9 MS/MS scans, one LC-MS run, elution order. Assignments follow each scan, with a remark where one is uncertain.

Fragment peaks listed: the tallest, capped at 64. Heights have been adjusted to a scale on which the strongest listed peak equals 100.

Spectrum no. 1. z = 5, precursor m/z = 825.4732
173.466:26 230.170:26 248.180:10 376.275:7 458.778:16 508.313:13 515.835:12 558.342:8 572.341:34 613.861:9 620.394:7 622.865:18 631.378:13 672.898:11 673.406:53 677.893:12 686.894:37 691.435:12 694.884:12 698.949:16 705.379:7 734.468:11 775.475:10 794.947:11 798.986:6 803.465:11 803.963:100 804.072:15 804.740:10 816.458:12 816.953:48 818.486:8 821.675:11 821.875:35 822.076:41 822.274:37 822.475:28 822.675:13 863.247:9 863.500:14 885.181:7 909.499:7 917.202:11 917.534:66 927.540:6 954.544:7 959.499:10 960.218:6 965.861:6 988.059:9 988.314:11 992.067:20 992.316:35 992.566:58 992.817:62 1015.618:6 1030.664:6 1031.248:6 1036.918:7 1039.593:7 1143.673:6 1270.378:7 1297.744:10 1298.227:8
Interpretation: (tmt)-K(tmt)AEEVQTQPAEELK(tmt)QEEAPAVVK(tmt)PAEK(tmt) as its M+1 isotope (45%) / (tmt)-K(tmt)AEEVQTQPAEELK(tmt)Q(deam)EEAPAVVK(tmt)PAEK(tmt) (35%) / none of these (20%)
Interpreted peaks (top candidate):
173.466 26 ?
230.170 26 whole tag
248.180 10 ?
376.275 7 y1
458.778 16 b4++
508.313 13 b5++
515.835 12 y5++
558.342 8 y3-H2O
572.341 34 b6++
613.861 9 b7-H2O++
620.394 7 ?
622.865 18 b7++
631.378 13 ?
672.898 11 ?
673.406 53 y4
677.893 12 b8-H2O++
686.894 37 b8++
691.435 12 ?
694.884 12 ?
698.949 16 y9++
705.379 7 ?
734.468 11 y10++
775.475 10 y15+++
794.947 11 ?
798.986 6 y11++
803.465 11 ?
803.963 100 ?
804.072 15 ?
804.740 10 ?
816.458 12 ?
816.953 48 ?
818.486 8 y16+++
821.675 11 parent-H2O^5
821.875 35 parent-NH3^5
822.076 41 parent-NH3^5 isotope
822.274 37 parent-NH3^5 2nd isotope
822.475 28 parent-NH3^5 3rd isotope
822.675 13 ?
863.247 9 ?
863.500 14 ?
885.181 7 y18+++
909.499 7 b18+++
917.202 11 ?
917.534 66 y19+++
927.540 6 y13++
954.544 7 ?
959.499 10 ?
960.218 6 y20+++
965.861 6 ?
988.059 9 ?
988.314 11 ?
992.067 20 ?
992.316 35 ?
992.566 58 ?
992.817 62 ?
1015.618 6 b5
1030.664 6 y5
1031.248 6 ?
1036.918 7 ?
1039.593 7 ?
1143.673 6 b6
1270.378 7 ?
1297.744 10 ?
1298.227 8 ?

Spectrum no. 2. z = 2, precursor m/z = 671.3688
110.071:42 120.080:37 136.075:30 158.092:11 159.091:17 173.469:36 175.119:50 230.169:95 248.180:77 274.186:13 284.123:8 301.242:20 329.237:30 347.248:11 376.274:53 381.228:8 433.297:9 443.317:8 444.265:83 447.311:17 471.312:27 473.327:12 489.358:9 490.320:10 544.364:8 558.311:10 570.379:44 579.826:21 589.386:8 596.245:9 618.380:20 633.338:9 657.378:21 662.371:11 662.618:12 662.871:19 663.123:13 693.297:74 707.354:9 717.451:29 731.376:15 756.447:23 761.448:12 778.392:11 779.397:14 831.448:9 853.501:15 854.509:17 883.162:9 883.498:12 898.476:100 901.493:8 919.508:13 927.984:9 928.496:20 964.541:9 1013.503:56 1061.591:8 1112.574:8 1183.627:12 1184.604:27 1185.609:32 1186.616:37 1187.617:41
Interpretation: (tmt)-VN(deam)NVVYTFR (99%)
Elemental formula: C59[13C]4H97N14[15N]O17
Interpreted peaks:
110.071 42 ?
120.080 37 imm. F
136.075 30 imm. Y
158.092 11 y1-NH3
159.091 17 ?
173.469 36 ?
175.119 50 y1
230.169 95 whole tag
248.180 77 ?
274.186 13 ?
284.123 8 ?
301.242 20 a1
329.237 30 b1
347.248 11 ?
376.274 53 ?
381.228 8 ?
433.297 9 ?
443.317 8 ?
444.265 83 b2
447.311 17 ?
471.312 27 ?
473.327 12 ?
489.358 9 ?
490.320 10 ?
544.364 8 ?
558.311 10 b3
570.379 44 ?
579.826 21 ?
589.386 8 ?
596.245 9 ?
618.380 20 ?
633.338 9 ?
657.378 21 b4
662.371 11 parent-H2O++
662.618 12 ?
662.871 19 ?
663.123 13 ?
693.297 74 ?
707.354 9 ?
717.451 29 ?
731.376 15 ?
756.447 23 b5
761.448 12 ?
778.392 11 ?
779.397 14 ?
831.448 9 ?
853.501 15 ?
854.509 17 ?
883.162 9 ?
883.498 12 ?
898.476 100 y7
901.493 8 b6-H2O
919.508 13 b6
927.984 9 ?
928.496 20 ?
964.541 9 ?
1013.503 56 y8
1061.591 8 ?
1112.574 8 ?
1183.627 12 ?
1184.604 27 ?
1185.609 32 ?
1186.616 37 ?
1187.617 41 ?

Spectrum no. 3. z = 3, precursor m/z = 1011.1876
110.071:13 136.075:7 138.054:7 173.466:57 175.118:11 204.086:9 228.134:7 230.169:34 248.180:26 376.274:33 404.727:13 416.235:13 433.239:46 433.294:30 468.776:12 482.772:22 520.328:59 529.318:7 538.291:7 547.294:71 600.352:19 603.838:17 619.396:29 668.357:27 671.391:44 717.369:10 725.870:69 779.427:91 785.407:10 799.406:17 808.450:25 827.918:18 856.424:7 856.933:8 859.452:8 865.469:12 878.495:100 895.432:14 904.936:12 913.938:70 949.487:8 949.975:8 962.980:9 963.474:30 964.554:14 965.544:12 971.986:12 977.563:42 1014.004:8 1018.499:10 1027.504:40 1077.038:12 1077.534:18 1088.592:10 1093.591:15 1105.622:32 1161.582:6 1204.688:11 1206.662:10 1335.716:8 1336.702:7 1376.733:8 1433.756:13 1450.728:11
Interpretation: (tmt)-ADLAAHGVEIEDFGGDVQVVC(cam)VSGK(tmt) as its M+1 isotope (99%)
Elemental formula: C126[13C]8H214N32[15N]2O43S
Interpreted peaks:
110.071 13 imm. H
136.075 7 ?
138.054 7 ?
173.466 57 ?
175.118 11 ?
204.086 9 ?
228.134 7 internal VQ
230.169 34 whole tag
248.180 26 ?
376.274 33 y1
404.727 13 b6++
416.235 13 b2
433.239 46 b7++
433.294 30 y2
468.776 12 ?
482.772 22 b8++
520.328 59 y3
529.318 7 b3
538.291 7 b9-H2O++
547.294 71 b9++
600.352 19 b4
603.838 17 b10++
619.396 29 y4
668.357 27 b11++
671.391 44 b5
717.369 10 ?
725.870 69 b12++
779.427 91 y5
785.407 10 ?
799.406 17 b13++
808.450 25 b6
827.918 18 b14++
856.424 7 b15++
856.933 8 b15++ isotope
859.452 8 ?
865.469 12 b7
878.495 100 y6
895.432 14 ?
904.936 12 b16-H2O++
913.938 70 b16++
949.487 8 ?
949.975 8 ?
962.980 9 ?
963.474 30 b17++
964.554 14 ?
965.544 12 ?
971.986 12 ?
977.563 42 y7
1014.004 8 ?
1018.499 10 b18-H2O++
1027.504 40 b18++
1077.038 12 b19++
1077.534 18 b19++ isotope
1088.592 10 y8-NH3
1093.591 15 b9
1105.622 32 y8
1161.582 6 ?
1204.688 11 y9
1206.662 10 b10
1335.716 8 b11
1336.702 7 ?
1376.733 8 y11
1433.756 13 y12
1450.728 11 b12

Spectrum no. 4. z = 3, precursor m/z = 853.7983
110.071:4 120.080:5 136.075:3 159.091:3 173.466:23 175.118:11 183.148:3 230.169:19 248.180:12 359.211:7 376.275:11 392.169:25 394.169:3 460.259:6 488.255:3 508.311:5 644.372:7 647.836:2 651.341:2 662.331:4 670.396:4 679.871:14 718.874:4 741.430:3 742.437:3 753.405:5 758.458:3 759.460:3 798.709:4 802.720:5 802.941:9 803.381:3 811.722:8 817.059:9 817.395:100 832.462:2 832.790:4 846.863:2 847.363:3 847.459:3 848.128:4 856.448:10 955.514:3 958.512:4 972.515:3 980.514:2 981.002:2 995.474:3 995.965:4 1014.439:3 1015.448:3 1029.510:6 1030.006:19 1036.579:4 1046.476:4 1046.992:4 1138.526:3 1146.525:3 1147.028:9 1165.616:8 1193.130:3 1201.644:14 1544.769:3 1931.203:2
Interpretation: no confident match

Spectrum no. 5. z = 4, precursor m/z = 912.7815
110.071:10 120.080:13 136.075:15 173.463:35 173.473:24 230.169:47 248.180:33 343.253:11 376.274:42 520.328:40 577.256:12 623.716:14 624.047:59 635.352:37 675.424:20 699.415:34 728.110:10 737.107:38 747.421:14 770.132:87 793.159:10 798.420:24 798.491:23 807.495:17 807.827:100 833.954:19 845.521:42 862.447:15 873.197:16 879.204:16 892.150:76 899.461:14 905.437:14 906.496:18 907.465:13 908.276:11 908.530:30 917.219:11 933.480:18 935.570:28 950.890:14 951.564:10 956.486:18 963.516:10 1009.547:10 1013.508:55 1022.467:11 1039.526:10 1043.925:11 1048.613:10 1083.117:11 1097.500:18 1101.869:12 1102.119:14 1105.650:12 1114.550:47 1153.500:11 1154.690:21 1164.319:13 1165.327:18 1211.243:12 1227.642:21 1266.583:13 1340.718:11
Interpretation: (tmt)-LAGVIDK(tmt)ANK(tmt)D(cam)PELVLLTGGTYDGSK(tmt) (65%) / none of these (35%)
Interpreted peaks:
110.071 10 ?
120.080 13 ?
136.075 15 imm. Y
173.463 35 ?
173.473 24 ?
230.169 47 whole tag
248.180 33 ?
343.253 11 b1
376.274 42 y1
520.328 40 y3
577.256 12 ?
623.716 14 ?
624.047 59 b11+++
635.352 37 y4
675.424 20 ?
699.415 34 b13+++
728.110 10 ?
737.107 38 b14+++
747.421 14 ?
770.132 87 b15+++
793.159 10 ?
798.420 24 y5
798.491 23 b6
807.495 17 ?
807.827 100 b16+++
833.954 19 ?
845.521 42 b17+++
862.447 15 ?
873.197 16 ?
879.204 16 b18+++
892.150 76 ?
899.461 14 y6
905.437 14 ?
906.496 18 ?
907.465 13 ?
908.276 11 parent-H2O++++
908.530 30 parent-NH3++++
917.219 11 b20+++
933.480 18 ?
935.570 28 b11++
950.890 14 b21+++
951.564 10 ?
956.486 18 y7
963.516 10 ?
1009.547 10 ?
1013.508 55 y8
1022.467 11 ?
1039.526 10 ?
1043.925 11 ?
1048.613 10 b13++
1083.117 11 ?
1097.500 18 ?
1101.869 12 ?
1102.119 14 ?
1105.650 12 ?
1114.550 47 y9
1153.500 11 ?
1154.690 21 b15++
1164.319 13 ?
1165.327 18 ?
1211.243 12 b16++
1227.642 21 y10
1266.583 13 ?
1340.718 11 y11

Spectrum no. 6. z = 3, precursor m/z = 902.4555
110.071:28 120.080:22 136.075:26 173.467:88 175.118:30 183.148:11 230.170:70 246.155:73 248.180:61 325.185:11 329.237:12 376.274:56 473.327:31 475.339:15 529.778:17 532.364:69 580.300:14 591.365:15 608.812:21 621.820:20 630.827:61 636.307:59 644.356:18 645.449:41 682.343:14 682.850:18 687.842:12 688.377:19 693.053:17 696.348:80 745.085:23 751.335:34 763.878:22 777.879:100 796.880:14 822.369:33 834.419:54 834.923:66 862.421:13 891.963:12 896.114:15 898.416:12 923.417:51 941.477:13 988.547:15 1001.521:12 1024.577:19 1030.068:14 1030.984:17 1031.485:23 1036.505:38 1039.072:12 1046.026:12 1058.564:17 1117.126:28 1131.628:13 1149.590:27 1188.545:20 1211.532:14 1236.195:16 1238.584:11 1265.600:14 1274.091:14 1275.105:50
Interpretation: no peptide assigned

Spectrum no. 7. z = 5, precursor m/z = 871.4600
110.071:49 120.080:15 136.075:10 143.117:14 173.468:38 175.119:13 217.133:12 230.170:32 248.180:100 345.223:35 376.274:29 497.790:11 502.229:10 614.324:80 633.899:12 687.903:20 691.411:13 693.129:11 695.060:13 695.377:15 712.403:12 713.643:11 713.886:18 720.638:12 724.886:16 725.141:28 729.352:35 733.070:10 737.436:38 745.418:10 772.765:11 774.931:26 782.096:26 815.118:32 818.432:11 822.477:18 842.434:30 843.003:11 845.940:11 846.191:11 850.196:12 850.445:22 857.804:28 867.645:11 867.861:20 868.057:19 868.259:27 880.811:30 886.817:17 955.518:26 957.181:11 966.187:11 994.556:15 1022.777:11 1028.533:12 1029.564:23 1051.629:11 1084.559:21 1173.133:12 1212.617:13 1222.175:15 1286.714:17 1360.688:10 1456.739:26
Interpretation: (tmt)-VK(tmt)NLSDELGVHLTTDNFVQSHTPFQELLDGPDGLR as its M+3 isotope (70%) / (tmt)-VK(tmt)NLSDELGVHLTTDN(deam)FVQSHTPFQELLDGPDGLR as its M+2 isotope (10%) / (tmt)-VK(tmt)N(deam)LSDELGVHLTTDNFVQSHTPFQELLDGPDGLR as its M+2 isotope (5%) / none of these (15%)
The extra dalton could be deamidation or an isotope peak.
Interpreted peaks (top candidate):
110.071 49 imm. H
120.080 15 imm. F
136.075 10 ?
143.117 14 ?
173.468 38 ?
175.119 13 y1
217.133 12 ?
230.170 32 whole tag
248.180 100 ?
345.223 35 y3
376.274 29 ?
497.790 11 ?
502.229 10 internal PFQE
614.324 80 y6
633.899 12 ?
687.903 20 ?
691.411 13 ?
693.129 11 ?
695.060 13 ?
695.377 15 ?
712.403 12 ?
713.643 11 ?
713.886 18 ?
720.638 12 ?
724.886 16 ?
725.141 28 ?
729.352 35 y7
733.070 10 ?
737.436 38 ?
745.418 10 ?
772.765 11 ?
774.931 26 ?
782.096 26 ?
815.118 32 ?
818.432 11 ?
822.477 18 ?
842.434 30 y8
843.003 11 ?
845.940 11 ?
846.191 11 ?
850.196 12 ?
850.445 22 ?
857.804 28 ?
867.645 11 ?
867.861 20 ?
868.057 19 ?
868.259 27 ?
880.811 30 ?
886.817 17 ?
955.518 26 y9
957.181 11 ?
966.187 11 ?
994.556 15 ?
1022.777 11 ?
1028.533 12 ?
1029.564 23 ?
1051.629 11 ?
1084.559 21 y10
1173.133 12 ?
1212.617 13 y11
1222.175 15 ?
1286.714 17 ?
1360.688 10 ?
1456.739 26 y13

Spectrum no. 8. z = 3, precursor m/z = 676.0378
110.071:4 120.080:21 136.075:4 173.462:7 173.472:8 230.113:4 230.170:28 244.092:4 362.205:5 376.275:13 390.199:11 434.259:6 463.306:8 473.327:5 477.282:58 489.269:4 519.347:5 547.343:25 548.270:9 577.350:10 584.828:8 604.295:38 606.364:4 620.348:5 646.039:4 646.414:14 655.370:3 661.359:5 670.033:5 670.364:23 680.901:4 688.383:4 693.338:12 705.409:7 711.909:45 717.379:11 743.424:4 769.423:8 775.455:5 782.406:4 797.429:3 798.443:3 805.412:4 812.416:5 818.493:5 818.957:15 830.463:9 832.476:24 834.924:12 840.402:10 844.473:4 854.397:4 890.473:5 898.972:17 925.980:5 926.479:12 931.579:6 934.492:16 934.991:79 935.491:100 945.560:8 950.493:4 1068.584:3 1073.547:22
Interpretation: (tmt)-C(cam)VDILQDILQNSK(tmt), carrying a sodium ion in place of a proton (+21.982 Da) at an undetermined site (90%)
Interpreted peaks:
110.071 4 ?
120.080 21 ?
136.075 4 ?
173.462 7 ?
173.472 8 ?
230.113 4 ?
230.170 28 whole tag
244.092 4 ?
362.205 5 a1
376.275 13 y1
390.199 11 b1
434.259 6 ?
463.306 8 y2
473.327 5 ?
477.282 58 ?
489.269 4 b2
519.347 5 ?
547.343 25 ?
548.270 9 ?
577.350 10 y3
584.828 8 ?
604.295 38 b3
606.364 4 ?
620.348 5 ?
646.039 4 ?
646.414 14 ?
655.370 3 y9++
661.359 5 ?
670.033 5 parent-H2O+++
670.364 23 parent-NH3+++
680.901 4 ?
688.383 4 y4-NH3
693.338 12 ?
705.409 7 y4
711.909 45 y10++
717.379 11 b4
743.424 4 ?
769.423 8 y11++
775.455 5 ?
782.406 4 ?
797.429 3 ?
798.443 3 ?
805.412 4 ?
812.416 5 ?
818.493 5 y5
818.957 15 y12++
830.463 9 b5
832.476 24 ?
834.924 12 ?
840.402 10 ?
844.473 4 ?
854.397 4 ?
890.473 5 ?
898.972 17 ?
925.980 5 ?
926.479 12 ?
931.579 6 y6
934.492 16 ?
934.991 79 ?
935.491 100 ?
945.560 8 ?
950.493 4 ?
1068.584 3 y7
1073.547 22 ?

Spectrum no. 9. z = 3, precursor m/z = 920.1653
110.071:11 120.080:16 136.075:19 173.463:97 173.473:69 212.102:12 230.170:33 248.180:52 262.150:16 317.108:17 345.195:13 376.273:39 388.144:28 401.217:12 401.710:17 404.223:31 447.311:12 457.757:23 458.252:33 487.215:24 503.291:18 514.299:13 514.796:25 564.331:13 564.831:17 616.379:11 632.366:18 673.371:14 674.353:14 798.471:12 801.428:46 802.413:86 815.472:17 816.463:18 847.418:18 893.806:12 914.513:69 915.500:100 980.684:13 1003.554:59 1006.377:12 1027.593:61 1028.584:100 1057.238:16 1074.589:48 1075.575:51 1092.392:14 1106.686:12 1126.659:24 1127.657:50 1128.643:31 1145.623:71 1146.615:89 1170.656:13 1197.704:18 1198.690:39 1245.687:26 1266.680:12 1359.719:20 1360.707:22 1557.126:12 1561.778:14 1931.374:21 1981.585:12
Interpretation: (tmt)-N(deam)SLEQLIVASNDVAASTAQLVAASR (95%)
Elemental formula: C114[13C]4H201N32[15N]O42
Interpreted peaks:
110.071 11 ?
120.080 16 ?
136.075 19 ?
173.463 97 ?
173.473 69 ?
212.102 12 ?
230.170 33 whole tag
248.180 52 ?
262.150 16 y2
317.108 17 internal SND
345.195 13 b1
376.273 39 ?
388.144 28 internal ASND
401.217 12 ?
401.710 17 ?
404.223 31 y4
447.311 12 ?
457.757 23 ?
458.252 33 ?
487.215 24 ?
503.291 18 y5
514.299 13 ?
514.796 25 ?
564.331 13 ?
564.831 17 ?
616.379 11 y6
632.366 18 ?
673.371 14 ?
674.353 14 b4
798.471 12 ?
801.428 46 ?
802.413 86 b5
815.472 17 y8
816.463 18 ?
847.418 18 ?
893.806 12 ?
914.513 69 ?
915.500 100 b6
980.684 13 ?
1003.554 59 y10
1006.377 12 ?
1027.593 61 ?
1028.584 100 b7
1057.238 16 ?
1074.589 48 y11
1075.575 51 ?
1092.392 14 ?
1106.686 12 ?
1126.659 24 ?
1127.657 50 b8
1128.643 31 ?
1145.623 71 y12
1146.615 89 ?
1170.656 13 ?
1197.704 18 ?
1198.690 39 b9
1245.687 26 ?
1266.680 12 ?
1359.719 20 y14
1360.707 22 ?
1557.126 12 ?
1561.778 14 ?
1931.374 21 ?
1981.585 12 ?

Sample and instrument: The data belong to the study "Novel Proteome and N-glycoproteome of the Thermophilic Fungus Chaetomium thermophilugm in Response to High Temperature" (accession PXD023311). The sample under study is from Thermochaetoides thermophila. Sample details: strain: CGMCC 3.17990; material: mycelium; medium: CCM medium; time: 3 days growth; temperature: 30, 50 and 55 °C mixed in one TMT set; fraction: 12. Protease for the digest: trypsin. Measured on Q Exactive Plus (HCD).